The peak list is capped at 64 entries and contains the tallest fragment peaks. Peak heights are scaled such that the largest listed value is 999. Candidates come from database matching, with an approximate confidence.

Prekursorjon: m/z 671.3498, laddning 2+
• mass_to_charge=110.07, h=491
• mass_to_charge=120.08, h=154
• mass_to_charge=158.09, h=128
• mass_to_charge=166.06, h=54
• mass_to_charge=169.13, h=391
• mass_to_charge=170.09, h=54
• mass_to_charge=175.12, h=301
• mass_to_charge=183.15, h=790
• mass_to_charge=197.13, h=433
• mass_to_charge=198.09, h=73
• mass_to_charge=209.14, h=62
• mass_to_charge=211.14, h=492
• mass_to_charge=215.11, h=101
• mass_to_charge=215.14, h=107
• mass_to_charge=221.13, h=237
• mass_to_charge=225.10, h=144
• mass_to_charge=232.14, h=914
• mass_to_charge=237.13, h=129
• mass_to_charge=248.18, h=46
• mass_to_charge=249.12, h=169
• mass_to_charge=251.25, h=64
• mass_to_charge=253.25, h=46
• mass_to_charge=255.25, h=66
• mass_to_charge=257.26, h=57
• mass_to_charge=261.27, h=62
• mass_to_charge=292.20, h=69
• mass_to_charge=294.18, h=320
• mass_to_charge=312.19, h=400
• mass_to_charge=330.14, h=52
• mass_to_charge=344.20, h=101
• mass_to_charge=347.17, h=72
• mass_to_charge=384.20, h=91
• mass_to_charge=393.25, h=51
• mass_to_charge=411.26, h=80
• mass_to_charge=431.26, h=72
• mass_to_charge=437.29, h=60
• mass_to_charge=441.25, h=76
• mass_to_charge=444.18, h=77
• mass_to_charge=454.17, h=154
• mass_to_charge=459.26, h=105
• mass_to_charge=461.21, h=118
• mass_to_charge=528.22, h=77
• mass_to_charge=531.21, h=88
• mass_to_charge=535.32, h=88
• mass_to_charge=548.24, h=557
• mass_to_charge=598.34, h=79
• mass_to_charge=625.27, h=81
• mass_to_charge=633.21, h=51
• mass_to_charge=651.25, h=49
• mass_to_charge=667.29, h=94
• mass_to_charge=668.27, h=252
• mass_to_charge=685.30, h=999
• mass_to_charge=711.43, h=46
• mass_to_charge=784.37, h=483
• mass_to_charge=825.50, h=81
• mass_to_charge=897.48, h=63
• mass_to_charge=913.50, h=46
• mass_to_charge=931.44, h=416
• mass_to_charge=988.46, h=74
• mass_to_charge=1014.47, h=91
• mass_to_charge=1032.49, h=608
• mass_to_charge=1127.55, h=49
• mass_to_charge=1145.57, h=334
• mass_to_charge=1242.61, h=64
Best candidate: VPLTFVHSNDGR - 99%
Modifications: none | Calculated mass: 1340.6837 Da | Share of listed intensity explained: 87% | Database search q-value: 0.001 | Neutral mass: 1340.685 Da
Peak annotations: imm(H) (110.07), imm(F) (120.08), y1-NH3 (158.09), a2 (169.13), y1 (175.12), internal PL-CO (183.15), b2 (197.13), internal VH-CO (209.14), internal PL (211.14), y2-NH3 (215.11), internal LT (215.14), internal TF-CO (221.13), internal HS (225.10), y2 (232.14), internal VH (237.13), internal TF (249.12), b3-H2O (292.20), internal PLT-H2O (294.18), internal PLT (312.19), y3-NH3 (330.14), y3 (347.17), internal FVH (384.20), b4-H2O (393.25), b4 (411.26), b8^2 (441.25), y4-NH3 (444.18), internal HSND (454.17), internal PLTF (459.26), y4 (461.21), y5-NH3 (531.21), y5 (548.24), y6-H2O (667.29), y6-NH3 (668.27), y6 (685.30), y7 (784.37), y8 (931.44), y9-H2O (1014.47), y9 (1032.49), y10 (1145.57), y11 (1242.61)

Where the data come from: Source organism: Mytilus galloprovincialis. Experimental condition: material: oocytes; multiplexed conditions: seawater control, DMSO 1.5 M, ethylene glycol 1.5 M, each cryoprotectant with flash freezing or monitored slow freezing; fraction: 8. The digesting enzyme was trypsin. The spectra were recorded on LTQ Orbitrap Elite.